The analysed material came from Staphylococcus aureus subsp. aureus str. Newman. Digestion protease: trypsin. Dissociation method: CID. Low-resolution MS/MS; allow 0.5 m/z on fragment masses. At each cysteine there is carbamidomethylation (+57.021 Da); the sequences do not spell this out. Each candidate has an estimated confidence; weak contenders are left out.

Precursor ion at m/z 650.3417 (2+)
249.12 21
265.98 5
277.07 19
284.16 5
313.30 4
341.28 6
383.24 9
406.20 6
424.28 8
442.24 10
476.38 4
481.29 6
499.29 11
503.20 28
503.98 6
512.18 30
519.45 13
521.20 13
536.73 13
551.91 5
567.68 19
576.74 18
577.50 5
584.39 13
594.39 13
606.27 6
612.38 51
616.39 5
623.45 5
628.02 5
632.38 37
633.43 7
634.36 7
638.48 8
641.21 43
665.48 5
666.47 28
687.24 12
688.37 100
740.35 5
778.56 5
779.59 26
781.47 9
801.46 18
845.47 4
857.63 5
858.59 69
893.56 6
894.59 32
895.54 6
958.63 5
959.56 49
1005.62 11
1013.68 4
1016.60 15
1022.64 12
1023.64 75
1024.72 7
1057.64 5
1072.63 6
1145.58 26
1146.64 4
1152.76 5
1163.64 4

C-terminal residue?
Residue: lysine (K).

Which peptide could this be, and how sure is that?
FEEDLFK[Label:13C(6)15N(2)]VEK[Label:13C(6)15N(2)] - 99%

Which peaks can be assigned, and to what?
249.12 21 a2
265.98 5 ?
277.07 19 b2
284.16 5 y2
313.30 4 ?
341.28 6 ?
383.24 9 y3
406.20 6 b3
424.28 8 ?
442.24 10 ?
476.38 4 ?
481.29 6 ?
499.29 11 ?
503.20 28 b4-H2O
503.98 6 ?
512.18 30 ?
519.45 13 y4
521.20 13 b4
536.73 13 ?
551.91 5 ?
567.68 19 ?
576.74 18 ?
577.50 5 ?
584.39 13 ?
594.39 13 ?
606.27 6 ?
612.38 51 ?
616.39 5 b5-H2O
623.45 5 ?
628.02 5 ?
632.38 37 ?
633.43 7 ?
634.36 7 b5
638.48 8 ?
641.21 43 parent-H2O 2+
665.48 5 ?
666.47 28 y5
687.24 12 ?
688.37 100 ?
740.35 5 ?
778.56 5 ?
779.59 26 y6
781.47 9 b6
801.46 18 ?
845.47 4 ?
857.63 5 ?
858.59 69 ?
893.56 6 ?
894.59 32 y7
895.54 6 y7 13C
958.63 5 ?
959.56 49 ?
1005.62 11 y8-H2O
1013.68 4 ?
1016.60 15 b8
1022.64 12 ?
1023.64 75 y8
1024.72 7 y8 13C
1057.64 5 ?
1072.63 6 ?
1145.58 26 b9
1146.64 4 b9 13C
1152.76 5 y9
1163.64 4 ?